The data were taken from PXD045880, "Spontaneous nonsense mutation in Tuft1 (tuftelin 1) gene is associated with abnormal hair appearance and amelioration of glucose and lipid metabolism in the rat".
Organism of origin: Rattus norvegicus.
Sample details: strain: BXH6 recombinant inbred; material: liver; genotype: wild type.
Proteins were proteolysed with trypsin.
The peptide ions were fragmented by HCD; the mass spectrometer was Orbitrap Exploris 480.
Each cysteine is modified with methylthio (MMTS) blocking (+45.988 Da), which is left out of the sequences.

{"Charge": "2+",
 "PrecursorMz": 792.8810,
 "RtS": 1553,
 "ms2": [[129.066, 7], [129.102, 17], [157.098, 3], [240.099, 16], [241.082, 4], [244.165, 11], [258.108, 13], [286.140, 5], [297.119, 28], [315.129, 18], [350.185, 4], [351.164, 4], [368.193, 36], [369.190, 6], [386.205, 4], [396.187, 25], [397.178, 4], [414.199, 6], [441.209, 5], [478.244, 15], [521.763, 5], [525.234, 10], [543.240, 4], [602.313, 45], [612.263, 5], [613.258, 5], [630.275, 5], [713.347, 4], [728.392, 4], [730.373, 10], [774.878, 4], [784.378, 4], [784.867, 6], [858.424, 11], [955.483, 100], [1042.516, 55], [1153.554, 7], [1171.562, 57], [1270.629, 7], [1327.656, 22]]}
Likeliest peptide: EQGVESPGAQPSSSPK
Confidence in the match: 99%
Runners-up: none close
Elemental formula: C65H105N19O27
Calculated mass: 1583.7427 Da
Precursor error: +3.0 ppm
Matched intensity: 86%
From protein: Taxilin alpha (Txlna, B2GV14)
Residues: 513-528
Organism: Rattus norvegicus
Observed mass: 1583.747 Da
Ion assignments: 955.483 is y10; 1171.562 is y12; 1042.516 is y11; 602.313 is y6; 297.119 is b3-H2O; 396.187 is b4-H2O; 1327.656 is y14; 315.129 is b3; 129.102 is y1-H2O; 240.099 is b2-H2O; 478.244 is y10^2; 258.108 is b2; 858.424 is y9; 244.165 is y2; 525.234 is b5-H2O; 730.373 is y7; 129.066 is internal-GA; 1270.629 is y13; 1153.554 is y12-H2O; 414.199 is b4; 286.140 is internal-GVE; 630.275 is b6; 612.263 is b6-H2O; 521.763 is y11^2; 713.347 is y7-NH3; 386.205 is a4; 543.240 is b5; 241.082 is b2-NH3; 157.098 is internal-GV